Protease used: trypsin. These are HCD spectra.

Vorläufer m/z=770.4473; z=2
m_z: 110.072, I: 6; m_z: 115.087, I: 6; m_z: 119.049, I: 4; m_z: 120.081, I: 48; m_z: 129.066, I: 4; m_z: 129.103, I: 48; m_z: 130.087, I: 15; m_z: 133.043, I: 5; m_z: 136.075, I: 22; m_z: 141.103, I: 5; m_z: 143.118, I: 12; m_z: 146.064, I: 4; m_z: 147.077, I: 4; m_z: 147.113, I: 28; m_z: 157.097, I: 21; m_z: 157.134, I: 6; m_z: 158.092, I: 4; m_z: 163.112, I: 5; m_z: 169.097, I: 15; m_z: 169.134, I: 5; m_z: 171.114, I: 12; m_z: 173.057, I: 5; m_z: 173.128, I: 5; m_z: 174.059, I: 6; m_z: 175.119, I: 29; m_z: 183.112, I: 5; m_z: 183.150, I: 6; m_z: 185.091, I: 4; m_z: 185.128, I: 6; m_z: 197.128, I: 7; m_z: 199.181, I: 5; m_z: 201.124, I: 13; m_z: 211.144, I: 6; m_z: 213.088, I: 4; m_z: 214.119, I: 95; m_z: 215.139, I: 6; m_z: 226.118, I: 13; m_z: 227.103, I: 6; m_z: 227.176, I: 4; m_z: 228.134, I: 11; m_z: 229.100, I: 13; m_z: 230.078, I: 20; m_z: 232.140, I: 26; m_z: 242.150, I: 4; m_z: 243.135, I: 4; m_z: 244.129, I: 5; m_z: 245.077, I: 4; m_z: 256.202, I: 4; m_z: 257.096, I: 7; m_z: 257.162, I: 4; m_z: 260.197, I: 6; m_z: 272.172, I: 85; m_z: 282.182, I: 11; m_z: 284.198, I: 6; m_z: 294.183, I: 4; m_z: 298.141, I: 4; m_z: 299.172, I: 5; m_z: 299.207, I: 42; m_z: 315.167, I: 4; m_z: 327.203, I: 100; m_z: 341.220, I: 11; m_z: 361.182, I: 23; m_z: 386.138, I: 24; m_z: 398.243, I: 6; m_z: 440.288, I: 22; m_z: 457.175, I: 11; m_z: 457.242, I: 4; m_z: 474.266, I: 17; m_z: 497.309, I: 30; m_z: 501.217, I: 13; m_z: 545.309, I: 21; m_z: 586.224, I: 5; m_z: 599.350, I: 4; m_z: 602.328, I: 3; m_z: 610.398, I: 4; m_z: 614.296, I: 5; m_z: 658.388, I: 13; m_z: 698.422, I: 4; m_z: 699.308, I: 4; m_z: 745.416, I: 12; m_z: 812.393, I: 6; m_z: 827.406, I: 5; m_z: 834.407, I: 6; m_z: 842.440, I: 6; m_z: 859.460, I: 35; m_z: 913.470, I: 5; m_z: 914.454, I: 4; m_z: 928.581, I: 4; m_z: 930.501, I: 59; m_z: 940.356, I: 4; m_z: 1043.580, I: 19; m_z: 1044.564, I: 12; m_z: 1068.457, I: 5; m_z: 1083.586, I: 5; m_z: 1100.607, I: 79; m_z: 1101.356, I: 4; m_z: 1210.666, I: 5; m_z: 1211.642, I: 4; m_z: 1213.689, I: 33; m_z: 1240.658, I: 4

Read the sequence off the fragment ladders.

For the precursor at m/z 770.4473 in charge state 2+, the neutral mass is 1538.880 Da.

The y ions, taken from the C-terminus, build up from water plus a proton (19.018):
y1 175.119: +156.101 = R
y2 232.140: +57.021 = G
y3 361.182: +129.042 = E
y4 474.266: +113.084 = L/I
y5 545.309: +71.043 = A
y6 658.388: +113.079 = L/I
y7 745.416: +87.028 = S
y8 859.460: +114.044 = N
y9 930.501: +71.041 = A
y10 1043.580: +113.079 = L/I
y11 1100.607: +57.027 = G
y12 1213.689: +113.082 = L/I
MH+ minus the last y ion: 326.20 = a stretch of undetermined residues

We read the b series from the N-terminus, starting from a proton (1.007):
b ion 157.097: +156.090 = possibly R, or G + V (order not shown)
b ion 214.119: +57.022 = G
b ion 327.203: +113.084 = L/I
b ion 440.288: +113.085 = L/I
b ion 497.309: +57.021 = G
b ion 610.398: +113.089 = L/I

These steps get as far as [gap 156.090]GLLGLANSLALEGR, leaving the gaps open. L = Leu or Ile.

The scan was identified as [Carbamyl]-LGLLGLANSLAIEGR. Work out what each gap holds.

- [Carbamyl]-L: calculated 156.090, observed 156.090
The whole peptide comes to 1538.878 Da, against 1538.880 measured.

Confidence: 0.99
Peak assignments: y1 (175.12) | y2 (232.14) | y3 (361.18) | y4 (474.27) | y5 (545.31) | y6 (658.39) | y7 (745.42) | y8 (859.46) | y9 (930.50) | y10 (1043.58) | y11 (1100.61) | y12 (1213.69) | b1 (157.10) | b2 (214.12) | b3 (327.20) | b4 (440.29) | b5 (497.31) | b6 (610.40) | y1-NH3 (158.09) | y4-NH3 (457.24) | y8-NH3 (842.44) | y9-NH3 (913.47) | y11-NH3 (1083.59) | a1 (129.10) | a3 (299.21) | GL-CO internal (143.12) | LA-CO internal (157.13) | GL internal (171.11) | SL-CO internal (173.13) | SL-H2O internal (183.11) | LA internal (185.13) | LL-CO internal (199.18) | SL internal (201.12) | IE-CO internal (215.14) | LL internal (227.18) | GLA internal (242.15) | IE internal (243.14) | GLL internal (284.20) | LAN internal (299.17) | NSL internal (315.17) | GLLG internal (341.22)